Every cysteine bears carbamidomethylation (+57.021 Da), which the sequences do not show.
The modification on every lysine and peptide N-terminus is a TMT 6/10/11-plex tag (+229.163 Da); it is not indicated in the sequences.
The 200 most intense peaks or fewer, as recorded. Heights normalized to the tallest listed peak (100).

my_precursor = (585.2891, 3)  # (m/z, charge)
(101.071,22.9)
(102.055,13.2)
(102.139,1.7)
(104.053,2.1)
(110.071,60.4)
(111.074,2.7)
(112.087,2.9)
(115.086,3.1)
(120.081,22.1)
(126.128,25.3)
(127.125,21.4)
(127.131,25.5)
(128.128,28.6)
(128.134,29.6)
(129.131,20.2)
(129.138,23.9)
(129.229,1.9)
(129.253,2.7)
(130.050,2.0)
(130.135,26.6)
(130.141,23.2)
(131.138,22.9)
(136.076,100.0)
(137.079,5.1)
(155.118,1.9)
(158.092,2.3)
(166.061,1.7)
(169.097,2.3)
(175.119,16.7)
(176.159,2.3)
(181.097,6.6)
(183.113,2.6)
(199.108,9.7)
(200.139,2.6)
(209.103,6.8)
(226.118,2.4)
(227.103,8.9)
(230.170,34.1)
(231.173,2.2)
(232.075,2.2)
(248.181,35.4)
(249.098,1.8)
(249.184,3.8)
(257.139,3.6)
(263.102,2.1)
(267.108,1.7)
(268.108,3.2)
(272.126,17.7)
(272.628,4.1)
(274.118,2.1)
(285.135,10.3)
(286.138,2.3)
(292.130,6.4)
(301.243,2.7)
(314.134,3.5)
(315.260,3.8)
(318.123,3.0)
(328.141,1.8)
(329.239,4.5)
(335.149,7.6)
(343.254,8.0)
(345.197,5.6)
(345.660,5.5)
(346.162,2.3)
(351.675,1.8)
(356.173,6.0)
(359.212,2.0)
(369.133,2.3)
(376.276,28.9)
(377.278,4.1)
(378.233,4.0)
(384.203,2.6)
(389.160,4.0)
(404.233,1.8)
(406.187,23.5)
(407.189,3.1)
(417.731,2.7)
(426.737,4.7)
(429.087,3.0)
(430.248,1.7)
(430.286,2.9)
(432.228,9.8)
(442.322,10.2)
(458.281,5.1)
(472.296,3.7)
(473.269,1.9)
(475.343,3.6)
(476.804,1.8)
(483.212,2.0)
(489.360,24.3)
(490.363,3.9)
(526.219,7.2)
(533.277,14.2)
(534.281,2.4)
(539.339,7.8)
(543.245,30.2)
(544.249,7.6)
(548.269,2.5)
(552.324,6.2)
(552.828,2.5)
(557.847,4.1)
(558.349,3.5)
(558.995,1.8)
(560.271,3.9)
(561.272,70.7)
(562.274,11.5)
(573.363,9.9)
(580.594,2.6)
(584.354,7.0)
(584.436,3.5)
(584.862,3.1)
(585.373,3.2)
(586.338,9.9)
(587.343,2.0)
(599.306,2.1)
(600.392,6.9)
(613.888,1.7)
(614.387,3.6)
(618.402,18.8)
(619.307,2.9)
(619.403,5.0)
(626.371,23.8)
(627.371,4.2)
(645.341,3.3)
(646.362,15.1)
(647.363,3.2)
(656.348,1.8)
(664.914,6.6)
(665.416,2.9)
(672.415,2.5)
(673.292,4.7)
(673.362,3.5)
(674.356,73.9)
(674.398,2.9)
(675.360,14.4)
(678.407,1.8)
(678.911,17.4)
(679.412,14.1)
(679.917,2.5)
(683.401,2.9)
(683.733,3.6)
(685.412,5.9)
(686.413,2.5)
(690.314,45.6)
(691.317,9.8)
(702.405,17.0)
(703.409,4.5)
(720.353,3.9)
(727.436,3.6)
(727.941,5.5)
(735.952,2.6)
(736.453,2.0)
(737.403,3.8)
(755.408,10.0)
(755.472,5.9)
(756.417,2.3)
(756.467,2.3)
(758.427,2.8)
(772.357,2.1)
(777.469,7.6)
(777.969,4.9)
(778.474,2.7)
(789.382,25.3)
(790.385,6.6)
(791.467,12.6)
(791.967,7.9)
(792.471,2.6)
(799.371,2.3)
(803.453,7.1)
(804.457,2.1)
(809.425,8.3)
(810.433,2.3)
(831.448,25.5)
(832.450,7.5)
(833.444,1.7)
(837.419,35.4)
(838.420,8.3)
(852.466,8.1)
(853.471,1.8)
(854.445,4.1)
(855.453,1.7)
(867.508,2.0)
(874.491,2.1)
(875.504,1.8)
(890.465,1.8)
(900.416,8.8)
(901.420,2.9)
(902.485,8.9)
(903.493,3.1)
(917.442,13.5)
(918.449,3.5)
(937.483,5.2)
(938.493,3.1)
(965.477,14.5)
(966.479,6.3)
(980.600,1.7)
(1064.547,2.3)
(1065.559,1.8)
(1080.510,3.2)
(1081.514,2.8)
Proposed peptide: DSELYQVFHACR, 0.99
Modified residues: only the fixed ones; Formula: C74[13C]4H117N20[15N]O23S; Monoisotopic mass: 1752.8456 Da; Error: -0.1 ppm; Explained intensity: 64%; Bond coverage: 11 of 11; Protein: Dihydropyrimidinase-related protein 5 (Dpysl5, Q9JHU0); Position in protein: 171-182; Neutral mass: 1752.845 Da
Annotated peaks: 175.119 -> y1, 335.149 -> y2, 406.187 -> y3, 543.245 -> y4, 272.126 -> y4^2+, 690.314 -> y5, 345.660 -> y5^2+, 789.382 -> y6, 917.442 -> y7, 1080.510 -> y8, 345.197 -> b1, 432.228 -> b2, 561.272 -> b3, 674.356 -> b4, 837.419 -> b5, 965.477 -> b6, 1064.547 -> b7, 158.092 -> y1-NH3, 318.123 -> y2-NH3, 389.160 -> y3-NH3, 526.219 -> y4-NH3, 673.292 -> y5-NH3, 772.357 -> y6-NH3, 900.416 -> y7-NH3, 656.348 -> b4-H2O, 404.233 -> a2, 533.277 -> a3, 646.362 -> a4, 809.425 -> a5, 937.483 -> a6, 209.103 -> int. HA, 232.075 -> int. AC, 257.139 -> int. FH-CO, 285.135 -> int. FH, 292.130 -> int. YQ, 356.173 -> int. FHA, 369.133 -> int. HAC, 384.203 -> int. VFH, 101.071 -> imm(Q), 102.055 -> imm(E), 110.071 -> imm(H), 112.087 -> imm(R-NH3), 120.081 -> imm(F), 136.076 -> imm(Y), 230.170 -> tag ion, 126.128 -> reporter, 127.125 -> reporter, 127.131 -> reporter, 128.128 -> reporter, 128.134 -> reporter, 129.131 -> reporter, 129.138 -> reporter, 130.135 -> reporter, 130.141 -> reporter, 131.138 -> reporter, 111.074 -> imm(H) M+1, 137.079 -> imm(Y) M+1, 231.173 -> tag ion M+1, 272.628 -> y4^2+ M+1, 286.138 -> int. FH M+1, 346.162 -> y5^2+ M+1, 407.189 -> y3 M+1, 534.281 -> a3 M+1, 544.249 -> y4 M+1, 562.274 -> b3 M+1, 647.363 -> a4 M+1, 675.360 -> b4 M+1, 691.317 -> y5 M+1, 790.385 -> y6 M+1, 810.433 -> a5 M+1, 838.420 -> b5 M+1, 901.420 -> y7-NH3 M+1, 918.449 -> y7 M+1, 938.493 -> a6 M+1, 966.479 -> b6 M+1, 1065.559 -> b7 M+1, 1081.514 -> y8 M+1

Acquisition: The biological source of the sample is Rattus norvegicus. The sample: strain: INS-1E; material: cell lysate; medium: Krebs-Ringer bicarbonate HEPES buffer; multiplexed conditions: high glucose 16.7 mM and low glucose 2.5 mM at 5, 30 and 60 min. Protein digestion was performed with trypsin. Tandem mass spectra were obtained on LTQ Orbitrap Elite.